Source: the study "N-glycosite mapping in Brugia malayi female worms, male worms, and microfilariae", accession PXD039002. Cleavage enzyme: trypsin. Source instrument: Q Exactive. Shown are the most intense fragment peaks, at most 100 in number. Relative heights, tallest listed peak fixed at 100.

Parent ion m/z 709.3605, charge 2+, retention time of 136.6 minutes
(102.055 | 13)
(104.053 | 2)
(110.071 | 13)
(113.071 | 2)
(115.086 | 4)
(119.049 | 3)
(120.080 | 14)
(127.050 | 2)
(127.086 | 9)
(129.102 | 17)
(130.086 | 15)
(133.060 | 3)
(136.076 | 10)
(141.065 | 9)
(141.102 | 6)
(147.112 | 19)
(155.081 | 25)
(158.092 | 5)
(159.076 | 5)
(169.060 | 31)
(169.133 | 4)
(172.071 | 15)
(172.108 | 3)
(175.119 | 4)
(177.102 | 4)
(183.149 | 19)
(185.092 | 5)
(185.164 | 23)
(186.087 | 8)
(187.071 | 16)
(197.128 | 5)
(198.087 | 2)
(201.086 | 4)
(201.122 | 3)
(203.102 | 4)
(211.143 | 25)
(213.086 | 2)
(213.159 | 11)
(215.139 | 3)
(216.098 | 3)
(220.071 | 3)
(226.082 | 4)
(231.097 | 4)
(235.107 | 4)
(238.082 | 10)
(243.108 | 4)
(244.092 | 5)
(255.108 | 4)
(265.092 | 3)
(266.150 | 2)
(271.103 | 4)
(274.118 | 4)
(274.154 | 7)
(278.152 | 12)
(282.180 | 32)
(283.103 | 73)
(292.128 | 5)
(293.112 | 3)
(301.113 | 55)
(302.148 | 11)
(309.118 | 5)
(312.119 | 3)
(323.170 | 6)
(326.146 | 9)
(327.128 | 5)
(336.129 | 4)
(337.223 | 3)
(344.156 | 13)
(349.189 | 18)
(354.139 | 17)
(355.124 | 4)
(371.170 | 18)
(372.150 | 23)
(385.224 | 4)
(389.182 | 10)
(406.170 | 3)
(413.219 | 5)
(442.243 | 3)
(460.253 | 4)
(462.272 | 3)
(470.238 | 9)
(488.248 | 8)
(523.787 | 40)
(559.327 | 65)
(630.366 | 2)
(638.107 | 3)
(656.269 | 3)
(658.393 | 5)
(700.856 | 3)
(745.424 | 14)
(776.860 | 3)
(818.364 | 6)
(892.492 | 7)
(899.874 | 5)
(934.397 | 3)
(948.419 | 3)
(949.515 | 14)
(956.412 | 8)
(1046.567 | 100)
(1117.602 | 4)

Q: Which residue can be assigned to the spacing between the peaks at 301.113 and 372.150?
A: Measured gap 71.037 versus residue mass 71.037: a match to alanine (A).

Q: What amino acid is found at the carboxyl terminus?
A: Lysine, K.

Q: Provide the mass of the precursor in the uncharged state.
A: 1416.706 Da, which is the difference m/z − 1.00728 multiplied by 2.

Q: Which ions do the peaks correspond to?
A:
1046.567,y10
283.103,b3-H2O
559.327,y5
301.113,b3
523.787,y10++
282.180,int. PLA
169.060,b2-H2O
211.143,int. PL
155.081,int. PG
372.150,b4
147.112,y1
183.149,int. PL-CO
349.189,y3
129.102,y1-H2O
354.139,b4-H2O
187.071,b2
172.071,int. GN
130.086,y1-NH3
120.080,immonium F
949.515,y9
745.424,y7
102.055,a1
344.156,a4
278.152,y2
302.148,int. PGF
389.182,int. PGFS
127.086,int. PG-CO
186.087,int. NA
488.248,int. PGFSV
892.492,y8
158.092,int. NA-CO
159.076,a2
292.128,int. GFS
658.393,y6
197.128,int. VP
413.219,int. PLAM
274.118,int. GFS-H2O
235.107,int. FS
355.124,b4-NH3
243.108,int. GNA
169.133,int. VP-CO
1117.602,y11
462.272,y4
656.269,b7-NH3
104.053,immonium M

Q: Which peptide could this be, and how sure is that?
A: EGNAPGFSVPLAMK
How sure: almost certain, 99%
Not ruled out: none close

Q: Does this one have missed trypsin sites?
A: It has none.